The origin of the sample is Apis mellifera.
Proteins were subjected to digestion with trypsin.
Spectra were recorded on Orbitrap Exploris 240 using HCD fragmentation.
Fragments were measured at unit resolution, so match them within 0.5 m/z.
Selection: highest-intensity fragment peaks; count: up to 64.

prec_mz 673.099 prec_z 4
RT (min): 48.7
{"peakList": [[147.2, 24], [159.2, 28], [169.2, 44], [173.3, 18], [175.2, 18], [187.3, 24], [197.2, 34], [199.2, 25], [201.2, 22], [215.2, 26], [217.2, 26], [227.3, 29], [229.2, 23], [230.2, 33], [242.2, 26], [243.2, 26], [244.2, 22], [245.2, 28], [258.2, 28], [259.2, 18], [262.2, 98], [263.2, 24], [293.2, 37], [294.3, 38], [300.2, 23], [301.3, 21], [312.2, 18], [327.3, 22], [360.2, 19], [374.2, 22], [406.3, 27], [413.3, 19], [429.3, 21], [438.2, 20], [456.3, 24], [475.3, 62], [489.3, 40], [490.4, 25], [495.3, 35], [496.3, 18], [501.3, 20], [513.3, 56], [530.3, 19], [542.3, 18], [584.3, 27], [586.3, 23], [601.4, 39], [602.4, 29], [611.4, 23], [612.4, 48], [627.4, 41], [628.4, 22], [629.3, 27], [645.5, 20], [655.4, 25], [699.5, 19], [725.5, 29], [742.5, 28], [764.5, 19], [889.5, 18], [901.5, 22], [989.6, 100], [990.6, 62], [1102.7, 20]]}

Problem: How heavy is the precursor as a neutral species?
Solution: It comes to 2688.367 Da, via (m/z − 1.00728) × 4.

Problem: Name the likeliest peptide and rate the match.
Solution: QDTQGVIFPPVYEILPQHHLDSR [almost certain, 99%]

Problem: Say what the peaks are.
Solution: 175.2 -> y1 | 245.2 -> y2-NH3 | 262.2 -> y2 | 327.3 -> b3-H2O | 360.2 -> y3-NH3 | 456.3 -> b4-NH3 | 490.4 -> y4 | 495.3 -> y8^2+ | 513.3 -> b5-NH3 | 530.3 -> b5 | 601.4 -> y15^3+ or a6 | 611.4 -> b6-H2O | 612.4 -> b6-NH3 | 627.4 -> y5 | 628.4 -> y5 13C | 629.3 -> b6 | 725.5 -> b7-NH3 | 742.5 -> b7 | 764.5 -> y6 | 889.5 -> b8 | 989.6 -> y8 | 990.6 -> y8 13C | 1102.7 -> y9

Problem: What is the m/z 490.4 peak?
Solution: Ion: y4. m/z: 490.4. Corresponds to the last 4 residues (LDSR), charge 1+.